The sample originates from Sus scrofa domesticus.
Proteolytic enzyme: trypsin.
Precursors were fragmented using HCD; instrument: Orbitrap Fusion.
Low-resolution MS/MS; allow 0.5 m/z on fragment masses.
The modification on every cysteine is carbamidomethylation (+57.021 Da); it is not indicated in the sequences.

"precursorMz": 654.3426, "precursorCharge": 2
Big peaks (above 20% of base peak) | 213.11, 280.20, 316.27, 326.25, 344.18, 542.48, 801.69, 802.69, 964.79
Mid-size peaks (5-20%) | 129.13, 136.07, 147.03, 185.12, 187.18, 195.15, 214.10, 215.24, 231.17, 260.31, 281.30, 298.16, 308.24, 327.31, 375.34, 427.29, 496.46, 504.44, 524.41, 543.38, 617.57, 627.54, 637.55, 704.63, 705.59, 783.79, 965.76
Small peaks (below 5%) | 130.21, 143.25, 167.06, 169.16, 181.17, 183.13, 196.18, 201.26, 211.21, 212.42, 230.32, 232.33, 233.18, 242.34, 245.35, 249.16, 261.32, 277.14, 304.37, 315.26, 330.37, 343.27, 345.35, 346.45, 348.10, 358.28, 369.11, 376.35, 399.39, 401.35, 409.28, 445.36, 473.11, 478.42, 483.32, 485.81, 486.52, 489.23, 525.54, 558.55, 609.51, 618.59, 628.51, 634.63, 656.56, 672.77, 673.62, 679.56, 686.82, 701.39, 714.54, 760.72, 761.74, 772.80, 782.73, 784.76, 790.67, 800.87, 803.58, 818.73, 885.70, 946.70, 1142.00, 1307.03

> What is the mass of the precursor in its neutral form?
1306.671 Da = 2 × (m/z − 1.00728).

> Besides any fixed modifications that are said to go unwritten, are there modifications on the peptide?
Yes, acetylation on the N-terminus.

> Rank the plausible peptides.
(+42.01)-STLYPSLEDLK
How sure: very strong, 99%

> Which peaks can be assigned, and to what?
260.31 (y2 +LK); 375.34 (y3 +D); 504.44 (y4 +E); 617.57 (y5 +L); 704.63 (y6 +S); 801.69 (y7 +P); 964.79 (y8 +Y); 231.17 (b2 +(+42.01)-ST); 344.18 (b3 +L); 242.34 (y2-H2O); 358.28 (y3-NH3); 946.70 (y8-H2O); 213.11 (b2-H2O); 326.25 (b3-H2O); 489.23 (b4-H2O); 316.27 (a3); 136.07 (Y immonium); 376.35 (y3 iso1); 618.59 (y5 iso1); 802.69 (y7 iso1); 965.76 (y8 iso1)